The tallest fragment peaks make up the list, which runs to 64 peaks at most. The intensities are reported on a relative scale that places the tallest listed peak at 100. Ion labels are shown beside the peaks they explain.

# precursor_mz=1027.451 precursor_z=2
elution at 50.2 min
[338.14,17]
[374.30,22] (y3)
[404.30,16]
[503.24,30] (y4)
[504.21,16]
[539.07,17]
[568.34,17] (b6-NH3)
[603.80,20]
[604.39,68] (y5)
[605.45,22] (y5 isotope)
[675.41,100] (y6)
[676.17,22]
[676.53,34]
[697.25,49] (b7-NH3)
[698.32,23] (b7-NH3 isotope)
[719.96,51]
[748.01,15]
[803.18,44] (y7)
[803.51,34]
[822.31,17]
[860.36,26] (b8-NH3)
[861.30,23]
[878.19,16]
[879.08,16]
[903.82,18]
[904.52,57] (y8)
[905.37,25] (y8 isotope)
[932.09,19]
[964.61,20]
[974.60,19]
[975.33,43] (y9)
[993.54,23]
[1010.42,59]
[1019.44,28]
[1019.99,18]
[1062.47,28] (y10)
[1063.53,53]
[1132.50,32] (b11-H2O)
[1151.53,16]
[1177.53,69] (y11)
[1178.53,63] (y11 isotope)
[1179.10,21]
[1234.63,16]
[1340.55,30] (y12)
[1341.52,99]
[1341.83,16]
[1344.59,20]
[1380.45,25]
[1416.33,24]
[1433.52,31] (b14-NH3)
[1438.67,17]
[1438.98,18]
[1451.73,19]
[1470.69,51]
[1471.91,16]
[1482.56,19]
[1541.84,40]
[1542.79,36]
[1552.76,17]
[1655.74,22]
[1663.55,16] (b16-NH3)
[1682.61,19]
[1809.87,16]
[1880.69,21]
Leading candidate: AQEANAEYDSATQATEQAR (confidence 0.98)
Modifications: none; Elemental formula: C82H128N26O36; Calculated monoisotopic mass: 2052.8985 Da; Intensity explained: 41%; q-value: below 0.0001; Taxon: Prymnesium parvum; Precursor neutral mass: 2052.887 Da; Stretches of unproven order: A1-E7, Q17-R19

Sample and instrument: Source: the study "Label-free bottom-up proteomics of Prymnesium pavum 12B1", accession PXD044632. The sample originates from Prymnesium parvum. Lyophilized cells lysed in urea/SDS buffer, sonicated, reduced (DTT), alkylated (IAA), trypsin digested; nanoLC C18 (150 mm) 183-min gradient, Orbitrap Fusion positive mode, data-dependent HCD with ion-trap MS2. The sample: strain: 12B1; material: lyophilized cell pellet; extract: tryptic peptides (urea/SDS lysate). Digestion: trypsin. Instrument = Orbitrap Fusion; fragmentation = CID. Fragment masses are of low resolution, good to about 0.5 m/z.